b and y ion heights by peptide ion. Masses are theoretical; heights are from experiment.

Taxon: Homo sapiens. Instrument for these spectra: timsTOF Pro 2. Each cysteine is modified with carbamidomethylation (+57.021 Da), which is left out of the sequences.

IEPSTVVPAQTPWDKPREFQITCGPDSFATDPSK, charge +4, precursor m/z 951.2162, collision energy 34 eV
(243.134,506) (b2)
(331.198,705) (y3)
(427.219,628) (b4)
(618.309,795) (y6)
(627.335,737) (b6)
(726.403,1000) (b7)
(765.378,385) (y7)
(894.493,321) (b9)
(952.007,372) (b17(2+))
(1064.490,128) (y10)
(1077.002,513) (y19(2+))
(1090.063,711) (b19(2+))
(1340.129,58) (y23(2+))

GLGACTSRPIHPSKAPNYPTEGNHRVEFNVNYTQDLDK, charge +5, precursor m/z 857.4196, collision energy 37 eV
(228.134,921) (b3)
(299.171,1000) (b4)
(375.224,1000) (y3)
(459.202,619) (b5)
(548.269,727) (y9(2+))
(560.250,755) (b6)
(575.793,863) (b11(2+))
(618.309,611) (y5)
(719.357,503) (y6)
(767.401,583) (b15(2+))
(792.881,482) (y13(2+))
(872.949,374) (b17(2+))
(882.420,417) (y7)
(939.461,518) (y15(2+))
(954.481,979) (b18(2+))
(996.463,518) (y8)
(996.482,216) (y16(2+))
(1013.520,367) (b10)
(1140.038,806) (y19(2+))
(1150.579,432) (b11)
(1188.564,597) (y20(2+))
(1375.644,79) (y23(2+))

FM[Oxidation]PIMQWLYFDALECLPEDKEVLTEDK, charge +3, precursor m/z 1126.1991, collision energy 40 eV
(295.111,556) (b2)
(492.230,385) (y4)
(505.248,521) (b4)
(636.288,361) (b5)
(764.347,562) (b6)
(1063.510,450) (b8)
(1076.012,822) (y18(2+))
(1157.543,751) (y19(2+))
(1214.085,1000) (y20(2+))
(1307.125,468) (y21(2+))
(1541.743,811) (y25(2+))

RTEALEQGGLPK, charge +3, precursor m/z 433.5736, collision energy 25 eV
(244.166,631) (y2)
(387.199,1000) (b3)
(414.271,48) (y4)
(458.236,449) (b4)
(471.293,460) (y5)
(571.320,497) (b5)
(576.804,540) (b11(2+))
(599.351,508) (y6)
(700.362,64) (b6)
(728.394,289) (y7)

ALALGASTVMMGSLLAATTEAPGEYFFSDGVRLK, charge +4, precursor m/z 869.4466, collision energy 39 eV
(256.166,535) (b3)
(369.250,585) (b4)
(497.308,530) (b6)
(572.388,435) (y5)
(584.340,350) (b7)
(685.388,245) (b8)
(687.415,545) (y6)
(757.886,495) (y13(2+))
(784.456,410) (b9)
(793.404,400) (y14(2+))
(857.925,540) (y15(2+))
(908.449,450) (y16(2+))
(915.497,605) (b10)
(958.973,500) (y17(2+))
(994.492,585) (y18(2+))
(1030.010,1000) (y19(2+))
(1046.537,310) (b11)
(1068.584,430) (y9)
(1086.552,385) (y20(2+))
(1103.559,295) (b12)
(1186.610,420) (y22(2+))
(1190.591,360) (b13)
(1231.647,435) (y10)
(1303.675,185) (b14)
(1360.690,180) (y11)
(1514.764,335) (y13)

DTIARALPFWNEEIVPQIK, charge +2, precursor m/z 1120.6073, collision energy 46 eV
(485.308,710) (y4)
(557.304,1000) (b5)
(584.377,728) (y5)
(741.425,1000) (b7)
(1069.589,746) (y9)
(1171.626,474) (b10)
(1612.873,237) (y13)

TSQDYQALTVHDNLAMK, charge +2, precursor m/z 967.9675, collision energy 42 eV
(278.153,923) (y2)
(349.190,1000) (y3)
(691.344,500) (y6)
(723.294,635) (b6)
(828.403,836) (y7)
(907.416,990) (b8)
(927.472,914) (y8)
(1028.519,596) (y9)
(1141.603,96) (y10)
(1212.641,221) (y11)
(1244.591,817) (b11)
(1340.699,673) (y12)
(1657.782,87) (b15)

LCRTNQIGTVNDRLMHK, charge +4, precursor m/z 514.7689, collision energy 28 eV
(387.190,633) (b6(2+))
(457.237,580) (y7(2+))
(506.771,769) (y8(2+))
(531.271,456) (b4)
(557.295,1000) (y9(2+))
(585.806,894) (y10(2+))
(642.348,503) (y11(2+))
(645.314,497) (b5)
(773.372,639) (b6)
(799.424,509) (y6)
(913.467,53) (y7)
(1044.526,160) (b9)
(1170.605,53) (y10)

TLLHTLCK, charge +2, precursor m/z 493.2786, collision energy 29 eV
(307.143,425) (y2)
(328.223,445) (b3)
(420.228,470) (y3)
(465.282,485) (b4)
(521.275,495) (y4)
(658.334,1000) (y5)
(771.418,495) (y6)
(839.444,220) (b7)

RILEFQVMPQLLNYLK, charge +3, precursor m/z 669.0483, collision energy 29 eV
(394.227,492) (b6(2+))
(443.761,702) (b7(2+))
(446.269,483) (y7(2+))
(494.795,508) (y8(2+))
(512.319,580) (b4)
(537.303,302) (y4)
(560.315,689) (y9(2+))
(609.849,576) (y10(2+))
(621.837,618) (b10(2+))
(659.388,445) (b5)
(678.379,685) (b11(2+))
(747.413,315) (y12(2+))
(763.471,294) (y6)
(787.446,836) (b6)
(886.515,622) (b7)
(891.530,298) (y7)
(988.583,1000) (y8)
(1017.555,437) (b8)
(1119.623,302) (y9)
(1218.692,219) (y10)

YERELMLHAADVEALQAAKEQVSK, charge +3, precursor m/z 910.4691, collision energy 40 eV
(234.145,655) (y2)
(536.766,509) (b8(2+))
(572.284,974) (b9(2+))
(665.316,741) (b11(2+))
(700.891,896) (y13(2+))
(714.851,862) (b12(2+))
(718.409,672) (y6)
(779.372,811) (b13(2+))
(789.446,586) (y7)
(1101.626,233) (y10)
(1135.068,776) (b20(2+))
(1248.631,1000) (b22(2+))
(1301.706,543) (y12)
(1557.737,672) (b13)

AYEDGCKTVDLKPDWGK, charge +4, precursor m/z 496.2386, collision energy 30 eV
(390.214,1000) (y3)
(505.241,539) (y4)
(602.293,683) (y5)
(843.472,202) (y7)
(958.499,740) (y8)

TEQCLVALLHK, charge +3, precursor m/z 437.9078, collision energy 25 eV
(284.172,1000) (y2)
(397.256,585) (y3)
(397.268,710) (y7(2+))
(477.284,451) (y8(2+))
(510.340,420) (y4)
(519.187,155) (b4)
(541.313,285) (y9(2+))
(581.377,974) (y5)
(632.271,668) (b5)
(680.445,575) (y6)
(731.339,456) (b6)
(793.529,352) (y7)
(953.560,249) (y8)